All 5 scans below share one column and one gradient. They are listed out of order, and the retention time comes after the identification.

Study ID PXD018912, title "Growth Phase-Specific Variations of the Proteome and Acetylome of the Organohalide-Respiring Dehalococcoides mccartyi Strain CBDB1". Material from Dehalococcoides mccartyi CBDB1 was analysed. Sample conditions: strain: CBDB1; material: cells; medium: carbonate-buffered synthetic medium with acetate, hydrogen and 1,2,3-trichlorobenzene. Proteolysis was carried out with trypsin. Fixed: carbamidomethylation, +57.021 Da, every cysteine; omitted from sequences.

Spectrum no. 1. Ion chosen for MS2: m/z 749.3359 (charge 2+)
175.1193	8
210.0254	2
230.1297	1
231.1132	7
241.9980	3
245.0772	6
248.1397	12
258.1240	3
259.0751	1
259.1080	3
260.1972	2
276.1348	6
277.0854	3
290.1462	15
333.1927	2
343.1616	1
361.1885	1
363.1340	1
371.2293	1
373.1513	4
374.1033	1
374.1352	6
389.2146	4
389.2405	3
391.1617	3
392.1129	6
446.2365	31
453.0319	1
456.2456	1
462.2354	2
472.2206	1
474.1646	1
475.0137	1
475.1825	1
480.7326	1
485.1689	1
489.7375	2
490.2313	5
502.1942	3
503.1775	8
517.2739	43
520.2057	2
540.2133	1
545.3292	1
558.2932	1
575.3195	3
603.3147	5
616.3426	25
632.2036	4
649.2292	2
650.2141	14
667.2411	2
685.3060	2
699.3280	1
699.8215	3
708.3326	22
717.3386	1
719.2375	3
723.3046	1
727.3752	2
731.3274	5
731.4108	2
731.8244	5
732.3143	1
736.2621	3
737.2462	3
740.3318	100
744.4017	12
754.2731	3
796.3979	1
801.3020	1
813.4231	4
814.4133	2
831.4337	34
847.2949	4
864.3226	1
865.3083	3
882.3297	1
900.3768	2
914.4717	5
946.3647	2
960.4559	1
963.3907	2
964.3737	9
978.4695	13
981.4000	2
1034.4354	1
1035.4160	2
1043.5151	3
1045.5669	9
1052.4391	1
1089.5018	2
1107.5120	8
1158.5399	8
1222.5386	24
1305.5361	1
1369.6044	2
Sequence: QFDEM(ox)SQVAGVDR
Est. probability: 99%
Assigned peaks:
| m/z | ion |
|---|---|
| 175.12 | y1 |
| 245.08 | DE internal |
| 248.14 | a2 |
| 258.12 | b2-H2O |
| 259.08 | EM(ox)-H2O internal |
| 259.11 | b2-NH3 |
| 276.13 | b2 |
| 277.09 | EM(ox) internal |
| 290.15 | y2 |
| 343.16 | AGVD internal |
| 363.13 | M(ox)SQ internal |
| 373.15 | b3-H2O |
| 374.10 | DEM(ox)-H2O internal |
| 374.14 | b3-NH3 |
| 389.21 | y3 |
| 391.16 | b3 |
| 392.11 | DEM(ox) internal |
| 446.24 | y4 |
| 480.73 | y9-H2O++ |
| 489.74 | y9++ |
| 502.19 | b4-H2O |
| 503.18 | b4-NH3 |
| 517.27 | y5 |
| 520.21 | b4 |
| 616.34 | y6 |
| 649.23 | b5-H2O |
| 650.21 | b5-NH3 |
| 667.24 | b5 |
| 685.31 | y12++ |
| 717.34 | precursor-CH4SO++ |
| 727.38 | y7-NH3 |
| 736.26 | b6-H2O |
| 737.25 | b6-NH3 |
| 740.33 | precursor-H2O++ |
| 744.40 | y7 |
| 754.27 | b6 |
| 813.42 | y8-H2O |
| 814.41 | y8-NH3 |
| 831.43 | y8 |
| 864.32 | b7-H2O |
| 865.31 | b7-NH3 |
| 882.33 | b7 |
| 914.47 | y9-CH4SO |
| 960.46 | y9-H2O |
| 963.39 | b8-H2O |
| 964.37 | b8-NH3 |
| 978.47 | y9 |
| 981.40 | b8 |
| 1034.44 | b9-H2O |
| 1035.42 | b9-NH3 |
| 1043.52 | y10-CH4SO |
| 1052.44 | b9 |
| 1089.50 | y10-H2O |
| 1107.51 | y10 |
| 1158.54 | y11-CH4SO |
| 1222.54 | y11 |
| 1305.54 | b12-H2O |
| 1369.60 | y12 |
Eluted at 39.5 min

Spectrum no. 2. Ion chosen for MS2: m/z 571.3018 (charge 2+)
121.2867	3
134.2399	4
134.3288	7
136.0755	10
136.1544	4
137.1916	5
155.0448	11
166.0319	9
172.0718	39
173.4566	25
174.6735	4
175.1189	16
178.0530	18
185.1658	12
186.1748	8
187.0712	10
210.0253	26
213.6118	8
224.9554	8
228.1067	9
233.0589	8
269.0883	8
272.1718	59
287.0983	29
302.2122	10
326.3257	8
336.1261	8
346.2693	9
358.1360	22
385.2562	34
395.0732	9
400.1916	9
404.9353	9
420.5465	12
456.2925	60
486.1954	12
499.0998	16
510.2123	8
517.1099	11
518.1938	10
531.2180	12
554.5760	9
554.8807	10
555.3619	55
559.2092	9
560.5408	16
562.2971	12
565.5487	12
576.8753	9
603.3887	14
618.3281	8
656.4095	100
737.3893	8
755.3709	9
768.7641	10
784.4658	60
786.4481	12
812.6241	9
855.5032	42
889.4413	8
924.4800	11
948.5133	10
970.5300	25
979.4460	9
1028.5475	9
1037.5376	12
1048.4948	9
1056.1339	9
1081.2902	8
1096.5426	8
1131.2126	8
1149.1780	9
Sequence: NGDAQTVALPR
Est. probability: 99%
Assigned peaks:
| m/z | ion |
|---|---|
| 155.04 | b2-NH3 |
| 172.07 | b2 |
| 175.12 | y1 |
| 187.07 | DA internal |
| 269.09 | b3-H2O |
| 272.17 | y2 |
| 287.10 | b3 |
| 358.14 | b4 |
| 385.26 | y3 |
| 456.29 | y4 |
| 486.20 | b5 |
| 555.36 | y5 |
| 562.30 | precursor-H2O++ |
| 656.41 | y6 |
| 784.47 | y7 |
| 855.50 | y8 |
| 970.53 | y9 |
Eluted at 34.6 min

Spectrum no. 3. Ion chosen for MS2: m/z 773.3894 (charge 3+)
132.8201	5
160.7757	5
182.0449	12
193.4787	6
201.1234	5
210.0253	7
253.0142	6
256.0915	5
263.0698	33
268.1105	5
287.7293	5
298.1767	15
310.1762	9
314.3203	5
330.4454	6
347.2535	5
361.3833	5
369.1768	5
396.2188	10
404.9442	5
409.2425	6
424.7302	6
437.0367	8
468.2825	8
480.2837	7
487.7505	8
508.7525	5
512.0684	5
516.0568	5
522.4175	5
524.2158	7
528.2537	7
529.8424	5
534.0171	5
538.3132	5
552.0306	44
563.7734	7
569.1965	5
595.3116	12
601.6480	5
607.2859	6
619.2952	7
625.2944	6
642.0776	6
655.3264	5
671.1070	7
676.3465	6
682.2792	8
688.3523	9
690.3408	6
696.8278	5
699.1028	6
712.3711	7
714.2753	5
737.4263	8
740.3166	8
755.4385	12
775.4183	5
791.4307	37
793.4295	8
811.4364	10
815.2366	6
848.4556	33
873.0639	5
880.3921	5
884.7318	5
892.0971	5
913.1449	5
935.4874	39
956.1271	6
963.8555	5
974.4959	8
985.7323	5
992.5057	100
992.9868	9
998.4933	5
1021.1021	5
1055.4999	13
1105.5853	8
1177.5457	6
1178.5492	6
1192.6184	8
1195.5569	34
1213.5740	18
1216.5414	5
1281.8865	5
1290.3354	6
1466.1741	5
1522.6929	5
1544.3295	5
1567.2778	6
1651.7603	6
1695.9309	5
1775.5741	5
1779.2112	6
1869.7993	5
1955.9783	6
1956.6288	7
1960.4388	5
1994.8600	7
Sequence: LTTPNGGAVEDASLGSGPVDAVYK
Est. probability: 99%
Assigned peaks:
| m/z | ion |
|---|---|
| 201.12 | SL internal |
| 298.18 | b3-H2O |
| 310.18 | y2 |
| 369.18 | GPVD internal |
| 396.22 | y7++ |
| 409.24 | y3 |
| 424.73 | y8++ |
| 480.28 | y4 |
| 487.75 | y10-H2O++ |
| 595.31 | y5 |
| 712.37 | b8 |
| 791.43 | y7 |
| 793.43 | b9-H2O |
| 811.44 | b9 |
| 848.46 | y8 |
| 935.49 | y9 |
| 974.50 | y10-H2O |
| 992.51 | y10 |
| 992.99 | y21-H2O++ |
| 1055.50 | b11 |
| 1105.59 | y11 |
| 1192.62 | y12 |
| 1195.56 | b13-H2O |
| 1213.57 | b13 |
Eluted at 70.5 min

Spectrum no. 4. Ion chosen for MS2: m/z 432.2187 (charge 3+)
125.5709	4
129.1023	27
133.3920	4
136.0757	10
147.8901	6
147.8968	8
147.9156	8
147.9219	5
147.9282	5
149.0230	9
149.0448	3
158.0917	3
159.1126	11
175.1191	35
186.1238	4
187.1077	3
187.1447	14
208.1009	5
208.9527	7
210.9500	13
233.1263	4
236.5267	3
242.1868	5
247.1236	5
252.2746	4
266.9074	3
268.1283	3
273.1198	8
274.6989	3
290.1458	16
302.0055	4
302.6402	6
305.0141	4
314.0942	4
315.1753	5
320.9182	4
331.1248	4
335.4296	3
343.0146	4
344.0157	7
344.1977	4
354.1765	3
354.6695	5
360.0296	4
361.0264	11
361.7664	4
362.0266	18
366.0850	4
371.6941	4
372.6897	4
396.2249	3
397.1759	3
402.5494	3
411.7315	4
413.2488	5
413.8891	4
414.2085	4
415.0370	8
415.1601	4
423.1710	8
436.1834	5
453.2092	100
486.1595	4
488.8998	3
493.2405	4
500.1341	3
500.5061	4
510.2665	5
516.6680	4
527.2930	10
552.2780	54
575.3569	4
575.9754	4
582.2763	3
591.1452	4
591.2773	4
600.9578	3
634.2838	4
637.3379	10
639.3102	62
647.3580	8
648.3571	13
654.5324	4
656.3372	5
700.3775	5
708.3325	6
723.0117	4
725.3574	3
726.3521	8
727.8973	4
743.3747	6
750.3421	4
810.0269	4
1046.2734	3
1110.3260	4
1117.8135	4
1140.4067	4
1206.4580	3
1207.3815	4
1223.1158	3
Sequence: LKGNNESVYDR
Est. probability: 99%
Assigned peaks:
| m/z | ion |
|---|---|
| 136.08 | imm(Y) |
| 158.09 | y1-NH3 |
| 159.11 | SV-CO internal |
| 175.12 | y1 |
| 186.12 | KG internal |
| 187.11 | SV internal |
| 242.19 | b2 |
| 268.13 | y4-NH3++ |
| 273.12 | y2-NH3 |
| 290.15 | y2 |
| 331.12 | NES internal |
| 396.22 | b4-NH3 |
| 413.25 | b4 |
| 414.21 | KGNN internal |
| 415.16 | GNNE internal |
| 436.18 | y3-NH3 |
| 453.21 | y3 |
| 510.27 | b5-NH3 |
| 527.29 | b5 |
| 552.28 | y4 |
| 582.28 | y10-H2O++ |
| 591.28 | y10++ |
| 639.31 | y5 |
| 656.34 | b6 |
| 725.36 | b7-H2O |
| 743.37 | b7 |
| 750.34 | y6-H2O |
Eluted at 23.0 min

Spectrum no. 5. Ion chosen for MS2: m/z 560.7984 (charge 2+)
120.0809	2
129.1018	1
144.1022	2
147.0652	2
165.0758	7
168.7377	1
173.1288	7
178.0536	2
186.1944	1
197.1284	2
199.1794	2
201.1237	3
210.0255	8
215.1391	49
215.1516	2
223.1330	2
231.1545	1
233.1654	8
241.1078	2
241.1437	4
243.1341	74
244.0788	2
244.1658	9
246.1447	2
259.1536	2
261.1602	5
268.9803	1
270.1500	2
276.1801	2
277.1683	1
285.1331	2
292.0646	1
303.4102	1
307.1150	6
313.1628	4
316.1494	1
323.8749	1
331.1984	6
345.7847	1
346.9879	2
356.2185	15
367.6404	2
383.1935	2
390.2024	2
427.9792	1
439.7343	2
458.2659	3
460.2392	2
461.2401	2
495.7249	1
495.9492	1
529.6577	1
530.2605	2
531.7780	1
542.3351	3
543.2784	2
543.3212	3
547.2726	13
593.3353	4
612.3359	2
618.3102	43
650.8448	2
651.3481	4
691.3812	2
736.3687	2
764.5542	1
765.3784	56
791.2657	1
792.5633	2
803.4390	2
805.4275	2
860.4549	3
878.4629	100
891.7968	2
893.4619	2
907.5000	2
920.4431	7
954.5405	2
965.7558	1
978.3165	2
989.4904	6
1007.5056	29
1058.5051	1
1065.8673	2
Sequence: IELFASESPK
Est. probability: 99%
Assigned peaks:
| m/z | ion |
|---|---|
| 120.08 | imm(F) |
| 129.10 | y1-H2O |
| 215.14 | a2 |
| 233.17 | LF-CO internal |
| 243.13 | b2 |
| 244.17 | y2 |
| 261.16 | LF internal |
| 331.20 | y3 |
| 356.22 | b3 |
| 383.19 | y7++ |
| 390.20 | ELF internal |
| 439.73 | y8++ |
| 460.24 | y4 |
| 461.24 | ELFA internal |
| 547.27 | y5 |
| 618.31 | y6 |
| 765.38 | y7 |
| 860.45 | y8-H2O |
| 878.46 | y8 |
| 989.49 | y9-H2O |
| 1007.51 | y9 |
Eluted at 53.4 min